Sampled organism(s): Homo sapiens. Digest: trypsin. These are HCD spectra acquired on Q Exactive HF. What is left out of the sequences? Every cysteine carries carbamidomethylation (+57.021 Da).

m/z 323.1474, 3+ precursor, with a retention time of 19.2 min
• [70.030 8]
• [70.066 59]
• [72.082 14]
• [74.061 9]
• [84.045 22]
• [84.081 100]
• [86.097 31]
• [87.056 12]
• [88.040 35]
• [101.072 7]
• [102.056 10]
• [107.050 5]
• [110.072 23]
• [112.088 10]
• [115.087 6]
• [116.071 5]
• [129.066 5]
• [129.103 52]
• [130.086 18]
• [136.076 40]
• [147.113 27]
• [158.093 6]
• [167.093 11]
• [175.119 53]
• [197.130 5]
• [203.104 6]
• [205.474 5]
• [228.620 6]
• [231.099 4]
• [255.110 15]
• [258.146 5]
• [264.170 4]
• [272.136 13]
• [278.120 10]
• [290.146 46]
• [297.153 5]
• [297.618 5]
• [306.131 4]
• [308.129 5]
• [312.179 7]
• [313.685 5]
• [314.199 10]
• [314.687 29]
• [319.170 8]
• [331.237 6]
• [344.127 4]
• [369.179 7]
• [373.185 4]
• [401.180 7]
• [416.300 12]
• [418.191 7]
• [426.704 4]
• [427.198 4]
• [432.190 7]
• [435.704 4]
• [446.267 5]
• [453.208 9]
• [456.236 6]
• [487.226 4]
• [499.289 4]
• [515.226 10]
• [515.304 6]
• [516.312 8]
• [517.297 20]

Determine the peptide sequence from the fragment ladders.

The precursor m/z of 323.1474 at charge 3+ translates to a neutral mass of 966.420 Da.

With water plus a proton (19.018) as the starting point, the y ladder from the C-terminus reads:
y1 175.119: +156.101 = R
y2 290.146: +115.027 = D
y3 453.208: +163.062 = Y
Last y ion to MH+: 514.22 = a gap (residues unknown)

b series from the N-terminal end, starting value H+ (1.007):
b2 272.136: +271.129 = perhaps D + R (order unknown)
b3 401.180: +129.044 = E
b4 515.226: +114.046 = N
Remainder from the last b ion to MH+ minus water: 434.19 = a gap (residues unknown)

From these steps alone: <271.129>ENYDR.

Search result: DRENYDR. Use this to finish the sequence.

Gap 271.129 -> DR (271.128)
Peptide mass: 966.416 Da (calculated).

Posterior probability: 0.99
Fragment matches: 84.045 -> Imm-E-18; 87.056 -> Imm-N; 88.040 -> a1; 102.056 -> Imm-E; 112.088 -> Imm-R-17; 136.076 -> Imm-Y; 158.093 -> y1-17; 175.119 -> y1; 255.110 -> b2-17; 272.136 -> b2; 290.146 -> y2; 373.185 -> a3; 401.180 -> b3; 418.191 -> y6-17^2+; 426.704 -> y6^2+; 453.208 -> y3; 487.226 -> a4; 515.226 -> b4